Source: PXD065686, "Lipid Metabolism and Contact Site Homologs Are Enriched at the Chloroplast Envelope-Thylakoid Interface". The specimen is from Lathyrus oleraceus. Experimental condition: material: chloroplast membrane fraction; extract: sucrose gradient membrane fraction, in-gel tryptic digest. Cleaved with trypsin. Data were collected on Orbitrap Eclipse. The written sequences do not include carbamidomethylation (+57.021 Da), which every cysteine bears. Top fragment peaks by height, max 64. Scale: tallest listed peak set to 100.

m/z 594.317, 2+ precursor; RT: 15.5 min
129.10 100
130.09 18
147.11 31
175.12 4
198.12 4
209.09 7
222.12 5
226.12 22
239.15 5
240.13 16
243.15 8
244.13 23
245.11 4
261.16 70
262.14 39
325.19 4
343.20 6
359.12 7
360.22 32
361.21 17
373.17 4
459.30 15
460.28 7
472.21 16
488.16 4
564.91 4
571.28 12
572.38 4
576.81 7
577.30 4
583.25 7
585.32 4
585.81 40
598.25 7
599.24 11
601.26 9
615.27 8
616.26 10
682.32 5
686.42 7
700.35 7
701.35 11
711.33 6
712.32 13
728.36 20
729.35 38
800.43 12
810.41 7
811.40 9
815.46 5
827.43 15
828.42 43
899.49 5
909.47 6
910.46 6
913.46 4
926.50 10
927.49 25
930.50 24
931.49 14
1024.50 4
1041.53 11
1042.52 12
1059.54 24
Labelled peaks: y1-NH3 = 130.09, y1 = 147.11, b2-H2O = 240.13, y2-H2O = 243.15, y2-NH3 = 244.13, y2 = 261.16, y3-NH3 = 343.20, int. DEN = 359.12, y3 = 360.22, b3 = 373.17, y4 = 459.30, int. DENI = 472.21, int. Q(+0.98)DEN = 488.16, y5 = 572.38, p-H2O++ = 585.32, p-NH3++ = 585.81, b5-H2O = 598.25, b5-NH3 = 599.24, b5 = 616.26, y6 = 686.42, a6 = 701.35, b6-H2O = 711.33, b6-NH3 = 712.32, b6 = 729.35, a7 = 800.43, b7-H2O = 810.41, b7-NH3 = 811.40, y7 = 815.46, b7 = 828.42, a8 = 899.49, b8-H2O = 909.47, b8-NH3 = 910.46, y8-NH3 = 913.46, b8 = 927.49, y8 = 930.50, b9-NH3 = 1024.50, b9 = 1041.53, y9-NH3 = 1042.52, y9 = 1059.54
Sequence: KQ(+0.98)DENIVVNK - 0.75